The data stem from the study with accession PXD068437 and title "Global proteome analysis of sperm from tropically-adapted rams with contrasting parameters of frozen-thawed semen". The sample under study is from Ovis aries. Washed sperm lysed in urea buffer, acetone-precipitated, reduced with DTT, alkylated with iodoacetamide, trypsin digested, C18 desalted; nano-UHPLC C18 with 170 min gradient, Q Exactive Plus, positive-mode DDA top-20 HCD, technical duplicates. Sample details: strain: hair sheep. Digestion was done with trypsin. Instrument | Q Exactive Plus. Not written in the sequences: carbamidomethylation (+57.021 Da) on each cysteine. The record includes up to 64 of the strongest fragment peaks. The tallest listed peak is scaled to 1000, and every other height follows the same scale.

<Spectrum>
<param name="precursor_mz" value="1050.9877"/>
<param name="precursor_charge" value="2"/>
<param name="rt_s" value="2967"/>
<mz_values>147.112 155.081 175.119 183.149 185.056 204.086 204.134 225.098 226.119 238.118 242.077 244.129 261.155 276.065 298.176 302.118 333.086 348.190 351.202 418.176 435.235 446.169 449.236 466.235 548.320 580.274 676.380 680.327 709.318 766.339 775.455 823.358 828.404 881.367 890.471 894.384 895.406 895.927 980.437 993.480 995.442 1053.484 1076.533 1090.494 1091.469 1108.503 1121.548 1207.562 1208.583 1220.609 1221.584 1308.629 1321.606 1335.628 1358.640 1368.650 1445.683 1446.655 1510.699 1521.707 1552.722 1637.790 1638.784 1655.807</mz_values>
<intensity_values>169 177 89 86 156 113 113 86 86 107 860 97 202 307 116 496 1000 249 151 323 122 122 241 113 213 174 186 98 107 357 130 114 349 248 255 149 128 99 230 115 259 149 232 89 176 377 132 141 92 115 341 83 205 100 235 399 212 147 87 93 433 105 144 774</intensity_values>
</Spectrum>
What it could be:
  DCGIPLSHLQVDGEMTSNK - very high
PTMs: only the fixed ones; Formula: C86H141N25O32S2; Calculated monoisotopic mass: 2099.9616 Da; Backbone bonds with an ion: 16 of 18; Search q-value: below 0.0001; Organism: Ovis aries
Identified fragments: [(147.112, "y1"), (225.098, "internal-SH"), (244.129, "y2-NH3"), (261.155, "y2"), (276.065, "b2"), (298.176, "internal-PLS"), (333.086, "b3"), (348.190, "y3"), (418.176, "a4"), (435.235, "internal-PLSH"), (446.169, "b4"), (449.236, "y4"), (548.320, "internal-PLSHL"), (580.274, "y5"), (676.380, "internal-PLSHLQ"), (709.318, "y6"), (766.339, "y7"), (828.404, "y15++"), (881.367, "y8"), (980.437, "y9"), (993.480, "b9"), (1090.494, "y10-H2O"), (1091.469, "y10-NH3"), (1108.503, "y10"), (1121.548, "b10"), (1220.609, "b11"), (1221.584, "y11"), (1335.628, "b12"), (1358.640, "y12"), (1445.683, "y13"), (1521.707, "b14"), (1637.790, "y15-H2O"), (1638.784, "y15-NH3"), (1655.807, "y15")]